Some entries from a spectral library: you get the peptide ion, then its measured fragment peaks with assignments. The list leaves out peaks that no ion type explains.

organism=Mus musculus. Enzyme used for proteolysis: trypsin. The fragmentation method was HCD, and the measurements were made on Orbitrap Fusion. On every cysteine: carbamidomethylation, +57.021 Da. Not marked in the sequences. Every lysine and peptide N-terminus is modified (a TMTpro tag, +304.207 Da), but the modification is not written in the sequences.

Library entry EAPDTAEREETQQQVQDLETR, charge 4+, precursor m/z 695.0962
101.07: 37 "imm. Q", 102.06: 4 "imm. E", 158.09: 6 "y1-NH3", 175.12: 22 "y1",
213.09: 15 "int(PD)", 228.14: 7 "int(QV)", 244.09: 10 "int(QD)", 257.12: 10 "int(QQ)",
276.17: 48 "y2", 305.22: 6 "cleaved tag", 357.18: 6 "int(QDL)", 372.19: 10 "y6-H2O(2+)",
405.21: 14 "y3", 434.26: 22 "b1", 505.30: 52 "b2", 518.29: 58 "y4",
587.81: 16 "b8(2+)", 633.32: 48 "y5", 716.85: 75 "b10(2+)", 717.37: 38 "b4",
743.37: 14 "y6-H2O", 744.36: 27 "y6-NH3", 758.37: 32 "y19(3+)", 761.38: 100 "y6",
767.37: 42 "b11(2+)", 822.39: 7 "b12-H2O(2+)", 822.89: 8 "b12-NH3(2+)", 831.40: 90 "b12(2+)",
860.45: 63 "y7", 895.43: 53 "b13(2+)", 950.95: 16 "b14-NH3(2+)", 959.46: 45 "b14(2+)",
971.49: 9 "y8-NH3", 988.51: 24 "y8", 1116.56: 7 "y9"
Confidence: very high, 99%

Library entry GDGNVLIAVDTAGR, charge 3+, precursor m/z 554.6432
112.09: 2 "imm. R-NH3", 157.13: 4 "int(IA-CO)", 158.09: 6 "y1-NH3", 172.07: 2 "int(GN)",
175.12: 12 "y1", 185.13: 3 "int(IA)", 199.07: 2 "int(DT-H2O)", 215.11: 5 "y2-NH3",
217.08: 3 "int(DT)", 232.14: 3 "y2", 286.15: 4 "y3-NH3", 288.12: 2 "int(DTA)",
303.18: 6 "y3", 305.22: 11 "cleaved tag", 362.24: 4 "b1", 404.23: 35 "y4",
477.27: 7 "b2", 502.23: 2 "y5-NH3", 519.25: 19 "y5", 534.29: 11 "b3",
601.30: 2 "y6-NH3", 618.32: 29 "y6", 620.33: 10 "a4", 648.33: 100 "b4",
671.35: 3 "y7-H2O", 689.36: 57 "y7", 719.40: 16 "a5", 747.40: 64 "b5",
802.44: 38 "y8", 860.48: 25 "b6", 915.53: 14 "y9"
Confidence: very high, 99%

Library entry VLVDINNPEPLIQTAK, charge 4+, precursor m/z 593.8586
101.07: 10 "imm. Q", 183.15: 23 "int(PL-CO)", 184.11: 3 "int(NP-CO)", 199.11: 8 "int(PE-CO)",
211.15: 27 "int(PL)", 212.10: 6 "int(NP)", 215.10: 5 "int(VD)", 227.10: 22 "int(PE)",
228.14: 3 "int(IN)", 229.09: 6 "int(NN)", 230.11: 3 "int(QT)", 242.15: 4 "int(IQ)",
305.22: 8 "cleaved tag", 324.16: 11 "int(PEP)", 324.23: 10 "int(PLI)", 341.15: 3 "int(NPE)",
367.23: 9 "y4-H2O(2+)", 376.29: 6 "a1", 404.29: 32 "b1", 423.77: 3 "y5-H2O(2+)",
437.24: 10 "int(PEPL)", 451.32: 64 "y1", 452.29: 4 "int(PLIQ)", 517.37: 42 "b2",
522.36: 38 "y2", 528.84: 10 "y7-H2O(2+)", 537.85: 5 "y7(2+)", 550.33: 4 "int(PEPLI)",
605.40: 3 "y3-H2O", 616.44: 26 "b3", 623.41: 40 "y3", 678.39: 3 "int(PEPLIQ)",
731.47: 100 "b4", 733.46: 10 "y4-H2O", 734.44: 11 "y4-NH3", 751.47: 12 "y4",
844.55: 21 "b5", 846.54: 4 "y5-H2O", 958.60: 17 "b6", 1055.61: 9 "b7-NH3",
1072.64: 16 "b7", 1074.68: 3 "y7", 1281.71: 5 "b9-NH3", 1298.73: 5 "b9"
Confidence: very high, 99%

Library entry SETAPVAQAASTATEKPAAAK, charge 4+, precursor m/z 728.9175
101.07: 5 "imm. Q", 102.06: 6 "imm. E", 268.17: 8 "int(APV)", 305.22: 20 "cleaved tag",
392.25: 4 "b1", 451.32: 51 "y1", 521.29: 5 "b2", 522.36: 33 "y2",
593.40: 10 "y3", 597.40: 7 "y6(2+)", 604.33: 7 "b3-H2O", 622.34: 24 "b3",
661.92: 10 "y7(2+)", 663.40: 9 "int(TEK)", 665.38: 5 "a4", 675.37: 13 "b4-H2O",
693.38: 100 "b4", 712.44: 27 "y8(2+)", 734.44: 8 "int(ATEK)", 747.96: 13 "y9(2+)",
761.49: 63 "y5", 789.48: 5 "y10-H2O(2+)", 798.48: 10 "y10(2+)", 842.00: 19 "y11(2+)",
877.52: 14 "y12(2+)", 889.50: 34 "b6", 913.04: 6 "y13(2+)", 960.54: 20 "b7"
Confidence: very high, 99%

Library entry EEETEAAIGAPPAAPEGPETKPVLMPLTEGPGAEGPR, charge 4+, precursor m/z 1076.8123
102.06: 9 "imm. E", 175.12: 5 "y1", 240.13: 9 "int(PAA)", 242.15: 10 "int(AIG)",
266.15: 17 "int(APP)", 305.22: 6 "cleaved tag", 329.19: 8 "y3", 337.19: 35 "int(APPA)",
434.26: 6 "b1", 563.30: 9 "b2", 683.35: 8 "y7", 692.34: 21 "b3",
740.37: 17 "y8", 775.38: 19 "b4-H2O", 793.39: 18 "b4", 869.42: 6 "y9",
922.44: 39 "b5", 970.47: 8 "y10", 993.47: 45 "b6", 1000.54: 44 "y27(3+)",
1000.87: 100 "y27(3+) M+1", 1036.51: 6 "a7", 1064.51: 69 "b7", 1177.59: 17 "b8",
1180.60: 29 "y12", 1219.16: 11 "y21(2+)", 1219.66: 20 "y21(2+) M+1", 1234.61: 25 "b9",
1305.65: 31 "b10", 1311.64: 12 "y13", 1332.21: 27 "y23(2+)", 1424.72: 10 "y14",
1500.30: 22 "y27(2+)", 1500.80: 54 "y27(2+) M+1", 1620.85: 16 "y16"
Confidence: very high, 99%

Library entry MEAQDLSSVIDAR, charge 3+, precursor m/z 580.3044
101.07: 37 "imm. Q", 102.06: 50 "imm. E", 104.05: 15 "imm. M", 175.12: 18 "y1",
246.16: 93 "y2", 305.22: 40 "cleaved tag", 436.26: 31 "b1", 474.27: 27 "y4",
565.30: 71 "b2", 573.33: 18 "y5", 636.34: 100 "b3", 660.37: 41 "y6",
747.41: 49 "y7", 879.43: 67 "b5", 975.52: 31 "y9"
Confidence: very high, 99%